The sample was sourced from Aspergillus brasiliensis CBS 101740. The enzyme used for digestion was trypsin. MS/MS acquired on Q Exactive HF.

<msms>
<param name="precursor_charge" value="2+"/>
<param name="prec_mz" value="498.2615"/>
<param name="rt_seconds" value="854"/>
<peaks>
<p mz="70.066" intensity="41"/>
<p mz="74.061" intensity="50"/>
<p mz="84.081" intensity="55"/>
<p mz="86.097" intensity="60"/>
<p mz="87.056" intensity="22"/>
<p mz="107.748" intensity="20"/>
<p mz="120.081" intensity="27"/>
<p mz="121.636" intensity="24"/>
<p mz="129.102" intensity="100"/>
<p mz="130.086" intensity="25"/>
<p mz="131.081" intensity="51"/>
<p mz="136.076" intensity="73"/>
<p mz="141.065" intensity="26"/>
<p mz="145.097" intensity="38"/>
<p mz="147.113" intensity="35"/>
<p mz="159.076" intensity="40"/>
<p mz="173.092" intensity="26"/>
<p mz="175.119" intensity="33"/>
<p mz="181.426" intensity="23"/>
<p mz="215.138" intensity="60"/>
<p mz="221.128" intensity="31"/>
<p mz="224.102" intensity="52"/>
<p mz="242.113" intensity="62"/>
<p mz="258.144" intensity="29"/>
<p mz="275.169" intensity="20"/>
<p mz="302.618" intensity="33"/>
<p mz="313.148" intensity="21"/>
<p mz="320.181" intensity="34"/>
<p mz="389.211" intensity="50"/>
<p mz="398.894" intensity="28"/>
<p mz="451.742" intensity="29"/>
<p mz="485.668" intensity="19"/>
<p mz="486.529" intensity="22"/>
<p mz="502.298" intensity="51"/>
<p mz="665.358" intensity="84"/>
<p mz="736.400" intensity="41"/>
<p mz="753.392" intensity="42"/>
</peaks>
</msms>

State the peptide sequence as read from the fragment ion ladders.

Neutral mass 994.508 Da (precursor m/z 498.2615, 2+).

Reading the y ions from the C-terminus, with water plus a proton (19.018) as the start:
y1 147.113: +128.095 = K
y2 275.169: +128.056 = Q
y3 389.211: +114.042 = N
y4 502.298: +113.087 = L/I
y5 665.358: +163.060 = Y
y6 736.400: +71.042 = A
Difference between MH+ and the last y ion: 259.12 = a gap that may be C(+57.02) + V, or K + M, or M + Q (this step gives no order)

Together the steps give (259.12 Da)AYLNQK, with each open stretch written as its mass. Each L may be isoleucine.

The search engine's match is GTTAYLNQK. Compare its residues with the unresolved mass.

- GTT: calculated 259.117, observed 259.12
Total: 994.508 Da calculated, 994.508 Da from the precursor.

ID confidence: secure
Fragment assignments:
y1-H2O 129.10
y5 665.36
imm. Y 136.08
b3-H2O 242.11
imm. L/I 86.10
imm. K-NH3 84.08
y4 502.30
a2 131.08
y3 389.21
imm. T 74.06
y6 736.40
b2 159.08
int TA-CO 145.10
y1 147.11
y2-NH3 258.14
b2-H2O 141.07
int TA 173.09
y1-NH3 130.09
imm. N 87.06
b4-H2O 313.15
y2 275.17